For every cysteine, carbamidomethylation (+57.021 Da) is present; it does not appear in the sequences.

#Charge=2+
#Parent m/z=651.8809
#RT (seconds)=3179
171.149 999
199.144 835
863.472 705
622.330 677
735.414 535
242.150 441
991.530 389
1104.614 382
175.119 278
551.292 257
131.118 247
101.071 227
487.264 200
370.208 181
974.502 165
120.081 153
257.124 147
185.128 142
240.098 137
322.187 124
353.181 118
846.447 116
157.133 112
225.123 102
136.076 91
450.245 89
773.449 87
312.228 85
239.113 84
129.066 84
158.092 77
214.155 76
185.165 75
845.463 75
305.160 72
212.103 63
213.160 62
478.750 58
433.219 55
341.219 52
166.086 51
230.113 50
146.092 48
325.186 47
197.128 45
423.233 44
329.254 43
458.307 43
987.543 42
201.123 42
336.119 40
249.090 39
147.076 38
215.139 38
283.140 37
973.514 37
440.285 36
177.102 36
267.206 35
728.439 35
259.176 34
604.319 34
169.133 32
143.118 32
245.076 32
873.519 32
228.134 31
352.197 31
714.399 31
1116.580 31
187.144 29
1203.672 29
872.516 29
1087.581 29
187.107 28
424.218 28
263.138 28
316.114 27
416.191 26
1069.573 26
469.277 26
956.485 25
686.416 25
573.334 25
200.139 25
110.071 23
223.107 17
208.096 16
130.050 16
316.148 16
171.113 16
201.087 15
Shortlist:
1. VVLQQIATQFR	99%
Modified residues: none; Chemical formula: C59H99N17O16; Matched intensity: 75%; Bond coverage: 10 of 10; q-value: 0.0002; Protein's organism: Synechococcus elongatus; Measured neutral mass: 1301.747 Da; Order not fixed by the main ion series: none
Explained peaks:
mz,ion
101.071,Q immonium
120.081,F immonium
158.092,y1-NH3+
171.149,a2+
175.119,y1+
185.165,int(VL-CO)
199.144,b2+
212.103,int(TQ-H2O)
213.160,int(VL)
214.155,int(LQ-CO)
230.113,int(TQ)
242.150,int(LQ)
257.124,int(QQ)
305.160,y2-NH3+
312.228,b3+
322.187,y2+
341.219,int(VLQ)
370.208,int(LQQ)
423.233,y7-H2O++
433.219,y3-NH3+
440.285,b4+
450.245,y3+
469.277,int(VLQQ)
487.264,y8-H2O++
551.292,y4+
604.319,y5-H2O+
622.330,y5+
735.414,y6+
845.463,y7-H2O+
846.447,y7-NH3+
863.472,y7+
973.514,y8-H2O+
974.502,y8-NH3+
991.530,y8+
1087.581,y9-NH3+
1104.614,y9+
1203.672,y10+
Looks chimeric with: LAEDVSLDVIAR (2+), giving b2+ 185.128, y4+ 458.307, y5+ 573.334, y6+ 686.416, y7+ 773.449, y8+ 872.516, y9+ 987.543

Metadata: The biological material was derived from Synechococcus elongatus PCC 7942 = FACHB-805. Sample conditions: strain: PCC 7942; material: isolated thylakoid membranes; genotype: wild type; medium: BG11; treatment: growth light (40 µmol photons m-2 s-1); time: 14 days. Proteins were digested with trypsin. Instrument: Q Exactive.